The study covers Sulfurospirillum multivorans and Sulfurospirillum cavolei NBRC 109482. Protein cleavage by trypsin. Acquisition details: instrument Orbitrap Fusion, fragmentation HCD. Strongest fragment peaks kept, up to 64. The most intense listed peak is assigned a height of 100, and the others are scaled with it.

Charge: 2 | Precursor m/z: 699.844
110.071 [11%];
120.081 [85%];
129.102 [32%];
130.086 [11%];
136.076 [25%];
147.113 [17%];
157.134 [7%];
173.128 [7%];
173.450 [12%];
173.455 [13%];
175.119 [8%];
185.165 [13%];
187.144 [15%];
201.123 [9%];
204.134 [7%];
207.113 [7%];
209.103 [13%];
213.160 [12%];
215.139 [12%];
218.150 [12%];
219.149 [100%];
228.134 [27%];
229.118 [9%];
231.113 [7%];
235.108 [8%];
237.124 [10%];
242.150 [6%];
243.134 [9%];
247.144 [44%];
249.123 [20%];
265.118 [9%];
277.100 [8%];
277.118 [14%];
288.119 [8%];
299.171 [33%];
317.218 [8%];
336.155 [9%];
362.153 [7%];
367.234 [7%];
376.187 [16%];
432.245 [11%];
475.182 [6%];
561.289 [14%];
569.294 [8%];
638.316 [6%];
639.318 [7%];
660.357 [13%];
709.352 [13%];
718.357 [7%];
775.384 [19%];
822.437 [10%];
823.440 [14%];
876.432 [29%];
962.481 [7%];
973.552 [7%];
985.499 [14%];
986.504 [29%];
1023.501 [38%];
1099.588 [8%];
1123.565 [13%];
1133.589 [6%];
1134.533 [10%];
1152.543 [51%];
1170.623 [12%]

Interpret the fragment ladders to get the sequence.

Precursor record: m/z 699.844 | charge 2+ | neutral mass 1397.673 Da.

y-ion series, C-terminus onward, starting at 19.018 (water plus a proton):
y1 147.113: +128.095 = K
y2 218.150: +71.037 = A
y3 317.218: +99.068 = V
y4 432.245: +115.027 = D
y5 561.289: +129.044 = E
y6 660.357: +99.068 = V
y7 775.384: +115.027 = D
y8 876.432: +101.048 = T
y9 1023.501: +147.069 = F
y10 1152.543: +129.042 = E
Mass difference, last y ion to MH+: 246.14 = a gap (could be F + V, in either order)

b ladder as read from the N-terminus, with a proton (1.007) as the base:
b2 247.144: +246.137 = a gap (could be F + V, in either order)
b3 376.187: +129.043 = E

These steps get as far as <246.137>EFTDVEDVAK, leaving the gaps open.

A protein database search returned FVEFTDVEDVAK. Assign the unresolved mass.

The gap of 246.137 is FV, calculated 246.137.
Peptide mass: 1397.671 Da (calculated).

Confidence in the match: 99%
Explained peaks: 120.081 -> imm. F, 129.102 -> y1-H2O, 130.086 -> y1-NH3, 147.113 -> y1, 201.123 -> y2-NH3, 218.150 -> y2, 219.149 -> a2, 229.118 -> int. VE, 231.113 -> int. FT-H2O, 247.144 -> b2, 249.123 -> int. FT, 277.118 -> int. EF, 317.218 -> y3, 376.187 -> b3, 432.245 -> y4, 561.289 -> y5, 660.357 -> y6, 775.384 -> y7, 876.432 -> y8, 1023.501 -> y9, 1134.533 -> y10-H2O, 1152.543 -> y10
Probably mixed in: INALYLAYQEAK [z=2] - 228.134 -> b2, 299.171 -> b3, 638.316 -> y5, 709.352 -> y6, 822.437 -> y7, 985.499 -> y8